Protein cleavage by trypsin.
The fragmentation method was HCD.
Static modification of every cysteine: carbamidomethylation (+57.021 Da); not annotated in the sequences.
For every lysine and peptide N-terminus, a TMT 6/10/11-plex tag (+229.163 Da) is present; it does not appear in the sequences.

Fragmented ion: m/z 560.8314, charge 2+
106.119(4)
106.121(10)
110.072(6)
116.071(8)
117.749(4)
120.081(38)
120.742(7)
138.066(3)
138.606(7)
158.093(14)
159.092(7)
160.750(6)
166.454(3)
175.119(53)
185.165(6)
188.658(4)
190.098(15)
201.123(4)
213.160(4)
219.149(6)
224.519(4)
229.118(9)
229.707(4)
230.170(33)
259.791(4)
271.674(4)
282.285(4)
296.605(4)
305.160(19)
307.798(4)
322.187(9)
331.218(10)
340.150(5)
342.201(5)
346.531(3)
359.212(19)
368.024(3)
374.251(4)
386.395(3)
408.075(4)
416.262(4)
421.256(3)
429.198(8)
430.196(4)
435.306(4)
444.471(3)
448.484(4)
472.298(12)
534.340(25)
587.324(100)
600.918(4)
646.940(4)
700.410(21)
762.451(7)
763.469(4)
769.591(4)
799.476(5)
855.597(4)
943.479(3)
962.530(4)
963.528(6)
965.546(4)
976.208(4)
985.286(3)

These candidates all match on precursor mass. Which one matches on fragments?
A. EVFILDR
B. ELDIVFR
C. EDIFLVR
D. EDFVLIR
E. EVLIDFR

B

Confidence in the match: high, 99%
Ion assignments: y1 +R (175.12), y2 +F (322.19), y3 +V (421.26), y4 +I (534.34), y6 +LD (762.45), b1 +E (359.21), b2 +L (472.30), b3 +D (587.32), b4 +I (700.41), b5 +V (799.48), y1-NH3 (158.09), y2-NH3 (305.16), a1 (331.22), internal IV-CO (185.17), internal LD-CO (201.12), internal IV (213.16), internal LD (229.12), internal LDI (342.20), imm. F (120.08), tag ion (230.17)